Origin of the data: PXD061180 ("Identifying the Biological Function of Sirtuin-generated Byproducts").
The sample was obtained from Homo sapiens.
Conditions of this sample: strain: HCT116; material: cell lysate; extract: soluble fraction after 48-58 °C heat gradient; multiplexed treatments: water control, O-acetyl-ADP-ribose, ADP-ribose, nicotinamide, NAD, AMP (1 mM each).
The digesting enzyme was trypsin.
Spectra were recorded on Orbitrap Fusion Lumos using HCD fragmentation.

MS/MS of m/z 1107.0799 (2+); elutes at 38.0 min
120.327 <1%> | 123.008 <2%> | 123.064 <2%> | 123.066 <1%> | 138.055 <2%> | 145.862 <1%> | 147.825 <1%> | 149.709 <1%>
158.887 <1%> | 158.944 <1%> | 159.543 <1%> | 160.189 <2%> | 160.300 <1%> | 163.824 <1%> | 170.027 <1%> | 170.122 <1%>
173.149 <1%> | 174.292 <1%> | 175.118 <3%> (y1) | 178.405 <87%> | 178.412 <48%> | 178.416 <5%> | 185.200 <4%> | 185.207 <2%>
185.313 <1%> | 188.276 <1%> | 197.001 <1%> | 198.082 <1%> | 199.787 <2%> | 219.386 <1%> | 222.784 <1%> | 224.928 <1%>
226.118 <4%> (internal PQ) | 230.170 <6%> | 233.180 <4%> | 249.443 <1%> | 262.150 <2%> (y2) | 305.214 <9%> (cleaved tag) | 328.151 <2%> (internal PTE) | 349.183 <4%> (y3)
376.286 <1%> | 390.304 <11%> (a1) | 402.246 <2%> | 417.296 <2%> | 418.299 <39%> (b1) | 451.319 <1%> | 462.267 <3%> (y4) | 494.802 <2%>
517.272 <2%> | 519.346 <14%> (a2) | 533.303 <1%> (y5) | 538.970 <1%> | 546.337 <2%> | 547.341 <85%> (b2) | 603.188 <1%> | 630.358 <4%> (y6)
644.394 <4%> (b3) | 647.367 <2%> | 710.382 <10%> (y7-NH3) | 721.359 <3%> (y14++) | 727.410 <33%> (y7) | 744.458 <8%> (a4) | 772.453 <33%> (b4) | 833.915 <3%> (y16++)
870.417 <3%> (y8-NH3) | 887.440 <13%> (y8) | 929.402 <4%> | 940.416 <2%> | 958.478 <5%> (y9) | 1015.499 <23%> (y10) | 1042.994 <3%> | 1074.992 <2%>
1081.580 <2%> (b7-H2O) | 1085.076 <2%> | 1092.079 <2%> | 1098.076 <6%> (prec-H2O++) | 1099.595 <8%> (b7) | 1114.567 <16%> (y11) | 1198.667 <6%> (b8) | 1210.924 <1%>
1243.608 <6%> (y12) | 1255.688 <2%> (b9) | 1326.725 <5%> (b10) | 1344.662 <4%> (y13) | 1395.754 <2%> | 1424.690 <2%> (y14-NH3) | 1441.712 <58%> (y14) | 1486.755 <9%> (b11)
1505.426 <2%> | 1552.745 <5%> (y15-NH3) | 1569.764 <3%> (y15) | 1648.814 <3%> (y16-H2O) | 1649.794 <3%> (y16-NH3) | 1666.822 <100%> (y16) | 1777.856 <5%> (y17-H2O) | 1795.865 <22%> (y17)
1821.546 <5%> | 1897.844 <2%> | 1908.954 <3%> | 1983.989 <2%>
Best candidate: (+304.21)-LEPQPTEVGAC(+57.02)PPALSSR
Conf.: 0.99
Next best: none
Modifications: a TMTpro tag on the N-terminus and carbamidomethylation on C11; Error: -1.4 ppm; From protein: SLC2A4 regulator (SLC2A4RG, Q9NR83); Protein positions: 328-345; Observed mass: 2212.145 Da; Order not fixed by the main ion series: none